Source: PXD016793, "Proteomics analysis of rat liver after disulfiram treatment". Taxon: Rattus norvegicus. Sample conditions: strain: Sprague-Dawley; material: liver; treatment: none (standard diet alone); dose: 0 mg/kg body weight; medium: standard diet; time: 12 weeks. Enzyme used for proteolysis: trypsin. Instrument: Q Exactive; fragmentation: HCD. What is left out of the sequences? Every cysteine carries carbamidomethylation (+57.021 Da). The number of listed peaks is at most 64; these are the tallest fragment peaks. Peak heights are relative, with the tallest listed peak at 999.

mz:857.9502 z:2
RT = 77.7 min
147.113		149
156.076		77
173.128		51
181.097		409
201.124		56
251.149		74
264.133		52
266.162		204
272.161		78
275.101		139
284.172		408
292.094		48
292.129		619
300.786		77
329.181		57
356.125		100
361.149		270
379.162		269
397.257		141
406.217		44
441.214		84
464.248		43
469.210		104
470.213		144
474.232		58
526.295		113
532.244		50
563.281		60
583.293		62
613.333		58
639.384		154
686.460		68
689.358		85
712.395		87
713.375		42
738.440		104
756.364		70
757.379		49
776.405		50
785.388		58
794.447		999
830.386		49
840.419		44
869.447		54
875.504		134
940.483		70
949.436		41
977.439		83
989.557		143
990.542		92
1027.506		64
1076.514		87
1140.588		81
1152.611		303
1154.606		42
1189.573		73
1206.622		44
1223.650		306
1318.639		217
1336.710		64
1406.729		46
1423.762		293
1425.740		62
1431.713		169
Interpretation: YQSLAYNHVLEIHK
How sure: 0.99
PTMs: none
Chemical formula: C79H119N21O22
Calculated mass: 1713.8839 Da
Precursor error: +1.2 ppm
From protein: Alanine--glyoxylate aminotransferase 2, mitochondrial (Agxt2, Q64565)
Organism: Rattus norvegicus
Measured neutral mass: 1713.886 Da
Ions assigned: 292.129: b2 | 284.172: y2 | 1223.650: y10 | 1152.611: y9 | 1423.762: y12 | 361.149: b3-H2O | 379.162: b3 | 1318.639: b11 | 266.162: y2-H2O | 1431.713: b12 | 639.384: y5 | 147.113: y1 | 989.557: y8 | 397.257: y3 | 275.101: b2-NH3 | 875.504: y7 | 526.295: y4 | 738.440: y6 | 1076.514: b9 | 712.395: y12 2+ | 977.439: b8 | 272.161: SLA internal | 251.149: IH internal | 563.281: b5 | 474.232: b4-H2O | 329.181: QSL internal | 201.124: SL internal | 264.133: a2 | 173.128: SL-CO internal | 776.405: y13 2+ | 1406.729: y12-NH3 | 1206.622: y10-NH3